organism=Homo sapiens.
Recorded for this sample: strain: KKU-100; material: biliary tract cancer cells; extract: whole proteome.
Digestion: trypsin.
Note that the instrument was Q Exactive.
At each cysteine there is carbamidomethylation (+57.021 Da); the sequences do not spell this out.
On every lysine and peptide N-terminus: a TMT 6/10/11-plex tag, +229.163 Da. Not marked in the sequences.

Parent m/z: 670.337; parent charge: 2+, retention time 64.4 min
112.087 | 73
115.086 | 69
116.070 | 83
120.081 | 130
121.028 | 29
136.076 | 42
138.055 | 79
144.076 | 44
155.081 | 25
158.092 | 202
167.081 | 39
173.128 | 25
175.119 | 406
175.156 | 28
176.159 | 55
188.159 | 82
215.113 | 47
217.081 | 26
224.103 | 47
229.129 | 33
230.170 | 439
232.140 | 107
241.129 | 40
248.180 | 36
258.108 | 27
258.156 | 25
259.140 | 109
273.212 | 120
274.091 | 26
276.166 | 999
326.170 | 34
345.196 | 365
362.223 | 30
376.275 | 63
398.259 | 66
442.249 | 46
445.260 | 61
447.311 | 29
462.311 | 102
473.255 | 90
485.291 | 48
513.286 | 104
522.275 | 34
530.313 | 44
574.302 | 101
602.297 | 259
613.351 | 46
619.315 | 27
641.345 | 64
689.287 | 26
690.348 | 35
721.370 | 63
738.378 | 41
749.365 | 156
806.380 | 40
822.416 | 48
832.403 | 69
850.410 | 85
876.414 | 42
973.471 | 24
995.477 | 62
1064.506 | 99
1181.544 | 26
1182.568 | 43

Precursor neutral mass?
(m/z − 1.00728) × 2 = 1338.659 Da.

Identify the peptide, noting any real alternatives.
#1 DQEFTVDTR (confidence 99%)

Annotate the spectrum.
175.119 y1, 276.166 y2, 738.378 y6, 995.477 y8, 345.196 b1, 473.255 b2, 602.297 b3, 749.365 b4, 850.410 b5, 1064.506 b7, 158.092 y1-NH3, 258.156 y2-H2O, 259.140 y2-NH3, 832.403 b5-H2O, 445.260 a2, 574.302 a3, 721.370 a4, 822.416 a5, 217.081 internal DT, 258.108 internal QE, 112.087 immonium R-NH3, 120.081 immonium F, 230.170 whole tag

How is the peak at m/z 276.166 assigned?
The peak at m/z 276.166 comes from y2, that is, the last 2 residues (TR), charge 1+.

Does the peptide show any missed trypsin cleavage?
Missed cleavages: none.

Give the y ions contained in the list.
y1, y2, y6 and y8.

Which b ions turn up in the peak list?
b1, b2, b3, b4, b5 and b7.